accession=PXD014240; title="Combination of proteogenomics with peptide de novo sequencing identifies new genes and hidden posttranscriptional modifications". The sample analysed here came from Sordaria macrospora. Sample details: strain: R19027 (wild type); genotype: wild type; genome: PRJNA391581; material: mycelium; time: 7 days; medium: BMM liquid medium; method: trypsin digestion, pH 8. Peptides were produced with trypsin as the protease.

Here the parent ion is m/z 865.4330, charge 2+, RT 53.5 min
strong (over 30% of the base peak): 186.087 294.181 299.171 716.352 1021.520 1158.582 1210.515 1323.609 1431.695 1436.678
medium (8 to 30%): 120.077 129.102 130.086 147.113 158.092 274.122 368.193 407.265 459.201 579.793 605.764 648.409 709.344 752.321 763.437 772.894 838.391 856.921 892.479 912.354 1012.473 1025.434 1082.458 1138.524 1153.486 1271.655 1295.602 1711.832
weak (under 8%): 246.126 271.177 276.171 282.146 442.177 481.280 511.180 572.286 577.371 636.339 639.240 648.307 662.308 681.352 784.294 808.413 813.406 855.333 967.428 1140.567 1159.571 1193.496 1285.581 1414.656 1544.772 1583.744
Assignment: NAIC[Carbamidomethyl]IHEEDAGILFK (99%)
Modifications: carbamidomethylation on C4 | Formula: C76H120N20O24S | Theoretical neutral mass: 1728.8505 Da | Precursor error: +0.5 ppm | Explained intensity: 86% | Cleavages seen: 14 of 14 | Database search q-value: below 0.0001 | Source protein: Amine oxidase (SMACR_00731, A0A8S9A3S4) | Neutral mass: 1728.851 Da | Order taken from the database: none
Fragment matches: 129.102 -> y1-H2O, 130.086 -> y1-NH3, 147.113 -> y1, 158.092 -> a2, 186.087 -> b2, 246.126 -> int(IC[Carbamidomethyl]-CO), 271.177 -> a3, 274.122 -> int(IC[Carbamidomethyl]), 276.171 -> y2-H2O, 282.146 -> b3-NH3, 294.181 -> y2, 299.171 -> b3, 407.265 -> y3, 442.177 -> b4-NH3, 459.201 -> b4, 511.180 -> int(HEED), 572.286 -> b5, 577.371 -> y5, 579.793 -> y10²⁺, 605.764 -> b11²⁺, 636.339 -> y11²⁺, 648.409 -> y6, 662.308 -> b12²⁺, 681.352 -> a6, 709.344 -> b6, 716.352 -> y12²⁺, 763.437 -> y7, 772.894 -> y13²⁺, 808.413 -> y14²⁺, 838.391 -> b7, 856.921 -> precursor-NH3²⁺, 892.479 -> y8, 967.428 -> b8, 1021.520 -> y9, 1082.458 -> b9, 1140.567 -> y10-H2O, 1153.486 -> b10, 1158.582 -> y10, 1193.496 -> b11-NH3, 1210.515 -> b11, 1271.655 -> y11, 1295.602 -> a12, 1323.609 -> b12, 1414.656 -> y12-NH3, 1431.695 -> y12, 1436.678 -> b13, 1544.772 -> y13, 1583.744 -> b14